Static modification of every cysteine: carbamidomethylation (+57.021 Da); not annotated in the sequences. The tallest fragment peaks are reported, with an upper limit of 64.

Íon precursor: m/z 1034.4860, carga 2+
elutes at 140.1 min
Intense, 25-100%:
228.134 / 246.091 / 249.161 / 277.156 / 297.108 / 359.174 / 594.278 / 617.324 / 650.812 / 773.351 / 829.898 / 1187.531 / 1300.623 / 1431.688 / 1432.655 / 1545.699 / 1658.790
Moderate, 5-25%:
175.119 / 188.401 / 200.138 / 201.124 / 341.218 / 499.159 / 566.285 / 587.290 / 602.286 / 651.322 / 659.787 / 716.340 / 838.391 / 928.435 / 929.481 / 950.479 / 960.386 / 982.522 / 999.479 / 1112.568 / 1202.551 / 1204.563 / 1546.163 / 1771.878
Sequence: LDDIHPFYADLMNILYD
Assignment confidence: 90%
Formula: C96H138N20O29S; Precursor error: -4.1 ppm; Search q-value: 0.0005; Species: Cricetulus griseus; Neutral mass: 2066.957 Da; Termini: one end was not made by the enzyme; Residues the ladder does not order: L1-H5, P6-D10, Y16-D17
Explained peaks: 297.108 (y(2)) | 594.278 (b(5)) | 1187.531 (b(10)) | 1300.623 (b(11)) | 650.812 (b(11)²⁺) | 1431.688 (b(12)) | 716.340 (b(12)²⁺) | 1545.699 (b(13)) | 773.351 (b(13)²⁺) | 1658.790 (b(14)) | 829.898 (b(14)²⁺) | 1771.878 (b(15)) | 201.124 (a(2)) | 200.138 (NI-CO internal) | 228.134 (NI internal) | 246.091 (MN internal) | 249.161 (LY-CO internal) | 277.156 (LY internal) | 341.218 (NIL internal) | 359.174 (LMN internal)

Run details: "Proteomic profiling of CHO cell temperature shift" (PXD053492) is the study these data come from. The sample material stems from Cricetulus griseus. Recorded for this sample: strain: CHO-K1 (monoclonal antibody producing); material: cells; medium: SFM-II; treatment: temperature shift to 31 °C. Digest: trypsin. The measurements used Orbitrap Eclipse as the mass spectrometer and HCD for fragmentation.